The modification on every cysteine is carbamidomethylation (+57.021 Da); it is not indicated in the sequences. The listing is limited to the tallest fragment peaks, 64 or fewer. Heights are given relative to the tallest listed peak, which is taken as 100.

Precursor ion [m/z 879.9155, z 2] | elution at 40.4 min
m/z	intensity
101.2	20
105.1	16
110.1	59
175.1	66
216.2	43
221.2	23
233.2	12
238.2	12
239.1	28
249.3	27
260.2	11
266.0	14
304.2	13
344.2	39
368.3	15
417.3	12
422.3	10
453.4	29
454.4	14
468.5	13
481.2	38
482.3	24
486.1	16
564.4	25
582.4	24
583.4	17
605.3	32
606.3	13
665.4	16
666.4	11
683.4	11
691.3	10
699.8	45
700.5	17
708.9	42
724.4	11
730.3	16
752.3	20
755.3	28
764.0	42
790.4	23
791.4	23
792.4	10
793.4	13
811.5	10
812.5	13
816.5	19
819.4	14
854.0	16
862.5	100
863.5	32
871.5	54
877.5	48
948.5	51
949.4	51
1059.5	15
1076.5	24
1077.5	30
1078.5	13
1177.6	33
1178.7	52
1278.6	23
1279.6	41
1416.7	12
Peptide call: SQQHTTQASGQGMLER
P(correct): 99%
Modified residues: none; Monoisotopic mass: 1757.8115 Da; Explained intensity: 38%; Cleavages seen: 12 of 15; Neutral mass: 1757.816 Da
Fragment matches:
110.1 imm H
175.1 y1
216.2 b2
304.2 y2
344.2 b3
417.3 y3
481.2 b4
564.4 b5-H2O
582.4 b5
605.3 y5
606.3 y5 iso1
665.4 b6-H2O
683.4 b6
790.4 y7
793.4 b7-H2O
811.5 b7
877.5 y8
948.5 y9
1059.5 y10-NH3
1076.5 y10
1177.6 y11
1278.6 y12

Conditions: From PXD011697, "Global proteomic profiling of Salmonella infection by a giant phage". Sample organism: Salmonella phage SPN3US. Conditions of this sample: material: cells; medium: M9CA medium with glucose. For digestion, trypsin was used. MS instrument: Orbitrap Fusion Lumos. Fragment tolerance: 0.5 m/z.